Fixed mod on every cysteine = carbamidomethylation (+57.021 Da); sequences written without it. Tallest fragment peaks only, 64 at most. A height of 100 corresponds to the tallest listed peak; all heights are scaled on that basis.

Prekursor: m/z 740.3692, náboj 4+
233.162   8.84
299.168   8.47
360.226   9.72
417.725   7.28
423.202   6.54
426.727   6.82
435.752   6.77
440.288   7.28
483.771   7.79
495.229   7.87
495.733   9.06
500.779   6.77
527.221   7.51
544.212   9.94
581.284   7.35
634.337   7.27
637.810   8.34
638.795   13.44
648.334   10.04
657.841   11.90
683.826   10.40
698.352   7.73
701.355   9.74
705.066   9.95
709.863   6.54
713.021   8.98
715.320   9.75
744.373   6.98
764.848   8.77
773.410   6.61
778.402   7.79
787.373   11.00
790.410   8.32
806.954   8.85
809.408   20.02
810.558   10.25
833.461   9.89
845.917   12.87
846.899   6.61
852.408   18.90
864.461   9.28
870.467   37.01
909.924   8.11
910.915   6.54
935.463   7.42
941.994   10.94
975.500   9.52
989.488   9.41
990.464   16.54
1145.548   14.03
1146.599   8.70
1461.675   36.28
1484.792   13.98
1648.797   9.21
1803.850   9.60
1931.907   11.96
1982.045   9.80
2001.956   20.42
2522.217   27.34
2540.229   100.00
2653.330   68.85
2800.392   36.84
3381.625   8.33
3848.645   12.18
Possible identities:
  ASFLDGRPLALEDIWEGVHECYKPR - high
PTMs: only the fixed ones | Calculated mass: 2957.4494 Da | Error: -0.6 ppm | Matched intensity: 38% | Cleavages seen: 9 of 24 | Protein's organism: Mus musculus | Residues whose order the peaks leave open: A1-S2, D5-L9, A10-D13, I14-W15, G17-V18, E20-R25
Identified fragments: 2540.229 y21; 2653.330 y22; 2800.392 y23; 2522.217 y21-H2O; 2001.956 y16; 852.408 y6; 1145.548 y9; 787.373 y12^2; 495.733 y7^2+i; 637.810 y10^2; 495.229 y7^2; 423.202 int(EGVH)

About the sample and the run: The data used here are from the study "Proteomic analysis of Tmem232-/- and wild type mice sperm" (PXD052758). In terms of species, the sample is from Mus musculus. The sample: material: sperm from caudal epididymis; time: 8 weeks old; multiplexed genotypes: Tmem232 knockout and wild type. The peptides come from proteins digested with trypsin. MS instrument: timsTOF Pro. Peaks come from MaxQuant's processed lists, in which most multiply charged fragments are given as 1+.